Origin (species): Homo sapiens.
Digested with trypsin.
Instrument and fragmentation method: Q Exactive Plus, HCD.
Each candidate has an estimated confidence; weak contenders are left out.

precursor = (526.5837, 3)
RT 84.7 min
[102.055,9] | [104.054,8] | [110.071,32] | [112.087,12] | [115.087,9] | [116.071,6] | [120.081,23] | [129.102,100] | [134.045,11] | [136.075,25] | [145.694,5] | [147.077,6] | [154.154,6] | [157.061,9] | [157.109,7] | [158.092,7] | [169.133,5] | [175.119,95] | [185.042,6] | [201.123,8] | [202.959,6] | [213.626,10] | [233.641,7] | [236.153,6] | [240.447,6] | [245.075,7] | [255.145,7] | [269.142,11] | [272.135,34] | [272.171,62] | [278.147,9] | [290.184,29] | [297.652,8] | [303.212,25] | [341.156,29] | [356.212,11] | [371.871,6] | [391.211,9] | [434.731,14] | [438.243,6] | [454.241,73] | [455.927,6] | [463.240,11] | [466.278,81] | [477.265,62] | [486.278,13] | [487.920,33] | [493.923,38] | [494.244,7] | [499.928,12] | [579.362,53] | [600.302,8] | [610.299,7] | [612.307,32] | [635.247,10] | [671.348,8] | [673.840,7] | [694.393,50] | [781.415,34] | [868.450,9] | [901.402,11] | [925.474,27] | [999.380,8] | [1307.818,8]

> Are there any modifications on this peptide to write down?
Yes, report phosphorylation on S3.

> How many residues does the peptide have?
Residues: 13.

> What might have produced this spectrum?
RDS[+79.9663]LTGSSDLYKR, probability 99%

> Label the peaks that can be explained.
175.119 = y1+, 303.212 = y2+, 466.278 = y3+, 233.641 = y3++, 579.362 = y4+, 290.184 = y4++, 694.393 = y5+, 781.415 = y6+, 391.211 = y6++, 868.450 = y7+, 434.731 = y7++, 925.474 = y8+, 463.240 = y8++, 272.135 = b2+, 999.380 = b9+, 157.109 = y1-H2O+, 158.092 = y1-NH3+, 341.156 = b3-H3PO4+, 454.241 = b4-H3PO4+, 635.247 = b5-H2O+, 278.147 = b5-H3PO4++, 612.307 = b6-H3PO4+, 901.402 = b9-H3PO4+, 493.923 = prec-H3PO4+++, 112.087 = imm. R-NH3, 136.075 = imm. Y

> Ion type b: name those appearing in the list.
b2 and b9.

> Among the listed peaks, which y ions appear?
y1, y2, y3, y4, y5, y6, y7 and y8.

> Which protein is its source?
Pumilio homolog 1 (PUM1, Q14671), residues 707 to 719.

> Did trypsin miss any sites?
missed=2; after R1 and K12.